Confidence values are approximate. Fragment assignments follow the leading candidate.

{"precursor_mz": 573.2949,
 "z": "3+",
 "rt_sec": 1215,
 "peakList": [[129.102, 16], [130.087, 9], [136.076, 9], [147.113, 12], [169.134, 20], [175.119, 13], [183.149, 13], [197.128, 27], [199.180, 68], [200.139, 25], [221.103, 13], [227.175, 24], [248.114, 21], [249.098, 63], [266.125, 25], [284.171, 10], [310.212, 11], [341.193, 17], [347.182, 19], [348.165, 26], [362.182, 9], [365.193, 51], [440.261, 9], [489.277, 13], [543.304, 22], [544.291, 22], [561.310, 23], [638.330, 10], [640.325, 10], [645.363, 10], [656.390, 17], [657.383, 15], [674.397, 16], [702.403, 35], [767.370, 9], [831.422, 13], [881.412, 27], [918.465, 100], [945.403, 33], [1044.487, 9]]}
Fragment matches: y1 +K = 147.113, y2 +H = 284.171, y3 +G = 341.193, y4 +V = 440.261, y8 = 945.403, y9 +V = 1044.487, b2 +QH = 266.125, b3 +V = 365.193, b5 +PV = 561.310, b6 +L = 674.397, y1-H2O = 129.102, y1-NH3 = 130.087, y6-CH4SO = 638.330, y7-CH4SO = 767.370, y8-CH4SO = 881.412, b2-H2O = 248.114, b2-NH3 = 249.098, b3-H2O = 347.182, b3-NH3 = 348.165, b5-H2O = 543.304, b5-NH3 = 544.291, b6-H2O = 656.390, int VP-CO = 169.134, int VP = 197.128, int PVL = 310.212
Likeliest peptide: QHVPVLVNEDM[Oxidation]VGHK
Est. probability: 0.99
Mods: oxidation on M11
Chemical formula: C74H120N22O23S
Error: +0.7 ppm
Backbone bonds with an ion: 9 of 14
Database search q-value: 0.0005

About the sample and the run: Proteolysis: trypsin. The data come from Q Exactive.